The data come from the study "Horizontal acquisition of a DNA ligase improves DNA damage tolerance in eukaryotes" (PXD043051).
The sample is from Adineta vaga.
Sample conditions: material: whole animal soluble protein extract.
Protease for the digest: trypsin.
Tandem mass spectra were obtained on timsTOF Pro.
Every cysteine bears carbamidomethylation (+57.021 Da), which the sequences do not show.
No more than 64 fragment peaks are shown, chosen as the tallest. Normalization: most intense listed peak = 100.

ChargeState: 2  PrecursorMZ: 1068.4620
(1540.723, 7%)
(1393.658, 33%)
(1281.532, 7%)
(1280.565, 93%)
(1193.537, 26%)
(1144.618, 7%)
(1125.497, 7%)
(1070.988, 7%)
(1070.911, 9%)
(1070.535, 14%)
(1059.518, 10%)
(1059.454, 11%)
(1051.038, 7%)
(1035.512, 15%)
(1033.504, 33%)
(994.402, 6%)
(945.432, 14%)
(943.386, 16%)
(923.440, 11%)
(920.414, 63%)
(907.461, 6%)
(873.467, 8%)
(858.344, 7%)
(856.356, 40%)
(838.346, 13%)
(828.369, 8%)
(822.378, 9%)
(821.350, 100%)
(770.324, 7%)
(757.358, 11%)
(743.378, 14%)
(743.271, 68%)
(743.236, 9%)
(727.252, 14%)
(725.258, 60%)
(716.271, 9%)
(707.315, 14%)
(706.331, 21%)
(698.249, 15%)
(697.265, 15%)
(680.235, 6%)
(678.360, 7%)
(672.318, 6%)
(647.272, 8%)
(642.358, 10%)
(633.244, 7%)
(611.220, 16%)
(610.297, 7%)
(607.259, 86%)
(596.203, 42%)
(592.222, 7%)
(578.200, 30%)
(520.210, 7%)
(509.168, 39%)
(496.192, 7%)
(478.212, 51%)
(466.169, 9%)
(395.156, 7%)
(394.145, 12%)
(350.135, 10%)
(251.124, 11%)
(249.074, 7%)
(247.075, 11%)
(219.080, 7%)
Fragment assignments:
  478.212 y4+
  607.259 y5+
  706.331 y6+
  821.350 y7+
  920.414 y8+
  1033.504 y9+
  1193.537 y10+
  1280.565 y11+
  1393.658 y12+
  1540.723 y13+
  945.432 y16++
  247.075 b2+
  394.145 b3+
  509.168 b4+
  596.203 b5+
  743.271 b6+
  856.356 b7+
  943.386 b8+
  578.200 b5-H2O+
  725.258 b6-H2O+
  838.346 b7-H2O+
  219.080 a2+
  1059.454 precursor-H2O++
  350.135 int FDS
ID: DMFDSFISCIVDVESEDK [0.99]
PTMs: only the fixed ones
Molecular formula: C91H138N20O35S2
Explained intensity: 71%
Backbone bonds with an ion: 13 of 17
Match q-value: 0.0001